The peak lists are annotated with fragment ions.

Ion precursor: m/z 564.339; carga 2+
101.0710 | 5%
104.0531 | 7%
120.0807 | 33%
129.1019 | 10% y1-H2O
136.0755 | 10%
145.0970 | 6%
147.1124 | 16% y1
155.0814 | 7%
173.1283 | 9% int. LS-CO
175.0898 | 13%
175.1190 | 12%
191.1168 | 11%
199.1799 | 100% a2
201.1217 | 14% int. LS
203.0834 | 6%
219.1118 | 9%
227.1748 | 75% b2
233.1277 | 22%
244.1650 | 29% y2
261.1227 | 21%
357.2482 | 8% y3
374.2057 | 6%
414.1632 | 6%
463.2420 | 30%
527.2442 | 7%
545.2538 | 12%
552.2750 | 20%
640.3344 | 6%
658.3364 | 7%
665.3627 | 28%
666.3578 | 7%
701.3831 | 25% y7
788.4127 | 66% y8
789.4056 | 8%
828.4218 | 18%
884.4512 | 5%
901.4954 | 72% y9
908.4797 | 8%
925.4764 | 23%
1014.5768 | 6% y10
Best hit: LLLSGSAELPK - near certain
Mods: none
Monoisotopic mass: 1126.6598 Da
Intensity explained: 55%
Observed mass: 1126.663 Da
Order not fixed by the main ion series: G5-E8

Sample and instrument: The specimen is from Marchantia polymorpha. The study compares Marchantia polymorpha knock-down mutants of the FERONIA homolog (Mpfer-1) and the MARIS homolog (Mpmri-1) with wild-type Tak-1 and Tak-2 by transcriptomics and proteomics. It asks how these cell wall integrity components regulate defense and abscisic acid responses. The sample: run type: fraction series; material: thallus with rhizoids; pooled conditions: Tak-1, Tak-2, Mpfer-1, Mpmri-1; extract: strong cation exchange fractionation; fraction: SCX fraction 6. Enzyme: trypsin. Fragmentation: HCD; instrument: Q Exactive Plus.